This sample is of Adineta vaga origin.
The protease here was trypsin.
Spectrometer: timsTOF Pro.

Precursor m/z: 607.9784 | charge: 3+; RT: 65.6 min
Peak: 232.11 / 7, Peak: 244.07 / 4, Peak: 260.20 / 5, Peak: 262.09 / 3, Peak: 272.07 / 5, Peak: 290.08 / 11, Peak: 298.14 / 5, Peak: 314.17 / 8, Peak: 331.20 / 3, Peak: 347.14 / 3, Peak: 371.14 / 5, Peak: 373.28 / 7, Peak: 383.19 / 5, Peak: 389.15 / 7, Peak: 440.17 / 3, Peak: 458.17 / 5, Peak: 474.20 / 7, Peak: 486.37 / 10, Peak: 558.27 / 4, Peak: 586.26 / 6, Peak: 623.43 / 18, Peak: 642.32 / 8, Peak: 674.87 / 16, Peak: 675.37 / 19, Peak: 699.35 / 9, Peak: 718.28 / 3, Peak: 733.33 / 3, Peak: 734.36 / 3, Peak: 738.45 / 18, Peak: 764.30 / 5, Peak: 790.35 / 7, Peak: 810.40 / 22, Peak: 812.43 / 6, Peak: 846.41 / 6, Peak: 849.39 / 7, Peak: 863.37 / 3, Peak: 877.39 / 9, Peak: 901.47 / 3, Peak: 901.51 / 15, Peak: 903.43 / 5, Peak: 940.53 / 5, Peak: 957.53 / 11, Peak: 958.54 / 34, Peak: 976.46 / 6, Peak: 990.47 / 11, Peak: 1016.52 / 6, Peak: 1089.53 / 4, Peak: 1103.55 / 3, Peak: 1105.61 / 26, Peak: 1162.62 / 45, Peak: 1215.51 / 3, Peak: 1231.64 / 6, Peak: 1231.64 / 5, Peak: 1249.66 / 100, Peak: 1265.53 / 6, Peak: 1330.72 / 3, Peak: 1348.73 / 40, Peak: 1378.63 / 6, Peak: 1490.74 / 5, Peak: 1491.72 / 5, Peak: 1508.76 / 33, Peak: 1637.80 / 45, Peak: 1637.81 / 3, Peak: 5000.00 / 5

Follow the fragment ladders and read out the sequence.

Converting the precursor at m/z 607.9784 (3+) to neutral mass gives 1820.913 Da.

Reading from the C-terminal end, the y series starts at water plus a proton (19.018):
y2 260.20: +241.18 = a gap that may be K + L/I (this step gives no order)
y3 373.28: +113.08 = L/I
y4 486.37: +113.09 = L/I
y5 623.43: +137.06 = H
y6 738.45: +115.02 = D
y7 901.51: +163.06 = Y
y8 958.54: +57.03 = G
y9 1105.61: +147.07 = F
y10 1162.62: +57.01 = G
y11 1249.66: +87.04 = S
y12 1348.73: +99.07 = V
y13 1508.76: +160.03 = C(+57.02)
y14 1637.80: +129.04 = E
MH+ minus the last y ion: 184.12 = a gap that may be A + L/I (this step gives no order)

The b series goes from the N-terminus, and its starting value is a proton (1.007):
b? 314.17: +313.16 = unidentified residues
b? 474.20: +160.03 = C(+57.02)

Reading, N- to C-terminus: (184.12 Da)EC(cam)VSGFGYDHLL(241.18 Da) (unresolved stretches are given as masses). Mass does not tell L from I, so L stands for either.

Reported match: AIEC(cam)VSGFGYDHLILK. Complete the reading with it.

184.12 = AI (calculated 184.121)
241.18 = LK (calculated 241.179)
Peptide mass: 1820.913 Da (calculated).

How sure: secure
Annotated peaks:
- y11, 1249.66
- y14, 1637.80
- y10, 1162.62
- y12, 1348.73
- y8, 958.54
- y13, 1508.76
- y9, 1105.61
- y14-H2O 2+, 810.40
- y12 2+ isotope, 675.37
- y5, 623.43
- y6, 738.45
- y12 2+, 674.87
- y7, 901.51
- int EC(cam), 290.08
- y4, 486.37
- b3, 314.17
- b4, 474.20
- y3, 373.28
- int EC(cam)V, 389.15
- y2, 260.20
- int EC(cam)-H2O, 272.07
- y13-H2O, 1490.74
- y13-NH3, 1491.72
- int EC(cam)V-H2O, 371.14
- y8-H2O, 940.53
- y11-H2O, 1231.64
- int C(cam)VS, 347.14
- int EC(cam)-CO, 262.09
- y12-H2O, 1330.72